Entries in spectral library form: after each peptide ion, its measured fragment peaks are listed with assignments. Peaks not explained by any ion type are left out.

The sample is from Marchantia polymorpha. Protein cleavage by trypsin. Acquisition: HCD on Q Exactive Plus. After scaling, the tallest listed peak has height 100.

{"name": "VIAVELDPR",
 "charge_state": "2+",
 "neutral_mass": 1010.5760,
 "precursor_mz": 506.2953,
 "masses": [102.055, 143.118, 157.133, 158.092, 171.112, 175.119, 185.128, 185.164, 201.123, 213.159, 229.118, 255.144, 272.171, 284.195, 413.239, 500.283, 629.328, 728.387, 799.428],
 "heights": [5, 13, 5, 9, 6, 12, 5, 55, 10, 25, 7, 4, 100, 17, 2, 4, 12, 9, 39],
 "label": ["imm(E)", "int(AV-CO)", "int(IA-CO)", "y1-NH3+", "int(AV)", "y1+", "int(IA)", "a2+", "int(VE-CO)", "b2+", "int(VE)", "y2-NH3+", "y2+", "b3+", "int(IAVE)", "y4+", "y5+", "y6+", "y7+"]}
Chance of being right: 99%

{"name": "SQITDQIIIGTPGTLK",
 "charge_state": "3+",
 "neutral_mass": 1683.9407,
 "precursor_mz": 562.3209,
 "masses": [101.071, 129.102, 143.118, 147.113, 171.113, 199.071, 199.180, 201.123, 215.140, 216.097, 227.175, 238.119, 244.091, 256.128, 260.198, 311.172, 312.156, 329.180, 345.139, 361.244, 369.214, 384.735, 412.220, 430.228, 458.222, 497.306, 515.318, 545.252, 598.355, 616.364, 655.301, 656.295, 673.308, 768.398, 769.376, 881.546, 899.556],
 "heights": [16, 13, 6, 13, 8, 6, 23, 6, 10, 73, 15, 8, 13, 12, 8, 6, 6, 26, 20, 7, 10, 7, 6, 17, 27, 13, 100, 20, 6, 20, 12, 14, 26, 7, 9, 8, 36],
 "label": ["imm(Q)", "y1-H2O+", "int(IG-CO)", "y1+", "int(IG)", "b2-NH3+", "int(II-CO)", "y4-NH3++", "int(IT)", "b2+", "int(II)", "int(GTP-H2O)", "int(DQ)", "int(GTP)", "y2+", "b3-H2O+", "b3-NH3+", "b3+", "int(TDQ)", "y3+", "int(IGTP)", "y8-H2O++", "b4-H2O+", "b4+", "int(QITD)", "y5-H2O+", "y5+", "b5+", "y6-H2O+", "y6+", "b6-H2O+", "b6-NH3+", "b6+", "b7-H2O+", "b7-NH3+", "y9-H2O+", "y9+"]}
Chance of being right: 98%

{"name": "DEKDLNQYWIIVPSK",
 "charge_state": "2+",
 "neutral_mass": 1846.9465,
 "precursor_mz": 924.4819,
 "masses": [129.102, 130.086, 136.075, 147.112, 159.091, 185.091, 197.128, 216.133, 217.081, 234.144, 244.129, 313.186, 331.196, 373.170, 430.264, 470.186, 488.197, 543.350, 573.286, 583.272, 596.764, 601.280, 653.308, 656.431, 715.324, 802.444, 826.355, 842.506, 843.382, 866.962, 867.458, 915.464, 915.961, 989.419, 1005.574, 1133.630, 1175.503, 1192.519, 1247.670, 1288.580, 1305.603, 1360.758, 1401.672, 1418.695, 1475.785, 1500.737, 1517.757],
 "heights": [24, 3, 2, 12, 3, 5, 2, 3, 2, 10, 2, 7, 100, 2, 21, 3, 9, 7, 1, 2, 4, 6, 2, 4, 3, 5, 2, 4, 3, 2, 3, 2, 3, 2, 4, 3, 2, 4, 5, 3, 7, 3, 2, 7, 5, 3, 9],
 "label": ["y1-H2O+", "y1-NH3+", "imm(Y)", "y1+", "imm(W)", "int(PS)", "int(VP)", "y2-H2O+", "a2+", "y2+", "int(KD)", "y3-H2O+", "y3+", "b3+", "y4+", "b4-H2O+", "b4+", "y5+", "a5+", "b5-H2O+", "b9++", "b5+", "b10++", "y6+", "b6+", "y13++", "b7-NH3+", "y7+", "b7+", "y14++", "y14++ iso1", "prec-H2O++", "prec-NH3++", "b8-NH3+", "y8+", "y9+", "b9-NH3+", "b9+", "y10+", "b10-NH3+", "b10+", "y11+", "b11-NH3+", "b11+", "y12+", "b12-NH3+", "b12+"]}
Chance of being right: 99%

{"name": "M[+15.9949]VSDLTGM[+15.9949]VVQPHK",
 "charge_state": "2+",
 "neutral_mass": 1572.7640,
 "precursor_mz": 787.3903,
 "masses": [129.102, 147.113, 183.113, 219.116, 235.118, 247.110, 284.170, 334.143, 363.215, 381.223, 417.199, 449.170, 491.272, 492.254, 509.285, 608.345, 645.288, 655.334, 664.330, 707.421, 755.385, 847.474, 911.473, 1012.520, 1125.589, 1176.631, 1240.615, 1327.664],
 "heights": [8, 13, 8, 100, 27, 53, 14, 21, 12, 78, 8, 29, 11, 14, 14, 15, 11, 8, 10, 12, 17, 15, 44, 46, 10, 9, 21, 35],
 "label": ["y1-H2O+", "y1+", "b2-CH4SO+", "a2+", "int(PH)", "b2+", "y2+", "b3+", "y3-H2O+", "y3+", "int(SDLT)", "b4+", "y4-H2O+", "y4-NH3+", "y4+", "y5+", "b6-H2O+", "y12-H2O++", "y12++", "y6+", "prec-CH4SO++", "y8-CH4SO+", "y8+", "y9+", "y10+", "y11-CH4SO+", "y11+", "y12+"]}
Chance of being right: 99%

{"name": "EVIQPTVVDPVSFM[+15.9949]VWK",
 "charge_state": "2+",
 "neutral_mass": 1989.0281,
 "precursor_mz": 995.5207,
 "masses": [101.071, 104.053, 120.081, 129.102, 147.112, 201.123, 229.118, 280.164, 298.175, 324.190, 333.190, 341.217, 342.200, 470.260, 512.266, 760.894, 813.394, 815.913, 945.512, 1009.512, 1124.541, 1223.600, 1456.770, 1502.748, 1520.774],
 "heights": [20, 22, 19, 11, 11, 47, 100, 12, 14, 32, 10, 15, 35, 19, 19, 37, 21, 27, 18, 84, 40, 38, 43, 10, 96],
 "label": ["imm(Q)", "imm(M)", "imm(F)", "y1-H2O+", "y1+", "a2+", "b2+", "int(PTV-H2O)", "int(PTV)", "b3-H2O+", "y2+", "int(VIQ)", "b3+", "b4+", "int(PTVVD)", "y13++", "y6+", "y14-H2O++", "y8-CH4SO+", "y8+", "y9+", "y10+", "y13-CH4SO+", "y13-H2O+", "y13+"]}
Chance of being right: 99%

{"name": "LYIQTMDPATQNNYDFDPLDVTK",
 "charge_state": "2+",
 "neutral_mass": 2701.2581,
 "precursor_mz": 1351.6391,
 "masses": [101.071, 129.102, 136.075, 147.112, 212.102, 230.112, 242.149, 248.159, 249.158, 277.153, 325.187, 326.169, 343.195, 344.125, 347.227, 390.237, 405.211, 425.236, 462.253, 476.179, 506.260, 518.295, 526.282, 601.331, 654.377, 672.389, 732.369, 750.384, 787.417, 847.400, 865.407, 910.921, 919.430, 934.482, 1049.510, 1148.501, 1212.574, 1326.613, 1440.659, 1551.685, 1568.716, 1669.764, 1820.837, 1837.853, 1952.885],
 "heights": [5, 4, 9, 6, 7, 8, 28, 19, 29, 64, 8, 13, 12, 4, 15, 19, 13, 6, 19, 23, 7, 13, 4, 11, 4, 100, 8, 7, 20, 7, 20, 6, 16, 17, 17, 6, 10, 12, 19, 8, 7, 14, 8, 50, 14],
 "label": ["imm(Q)", "y1-H2O+", "imm(Y)", "y1+", "int(QT-H2O)", "int(QT)", "int(IQ)", "y2+", "a2+", "b2+", "int(IQT-H2O)", "int(DPL)", "int(IQT)", "int(MDP)", "y3+", "b3+", "int(YIQ)", "int(PLDV)", "y4+", "int(QTMD)", "int(YIQT)", "b4+", "int(PLDVT)", "b5-H2O+", "y6-H2O+", "y6+", "b6-H2O+", "b6+", "y7+", "b7-H2O+", "b7+", "y16-NH3++", "y16++", "y8+", "y9+", "y20-NH3++", "y10+", "y11+", "y12+", "y13-NH3+", "y13+", "y14+", "y16-NH3+", "y16+", "y17+"]}
Chance of being right: 99%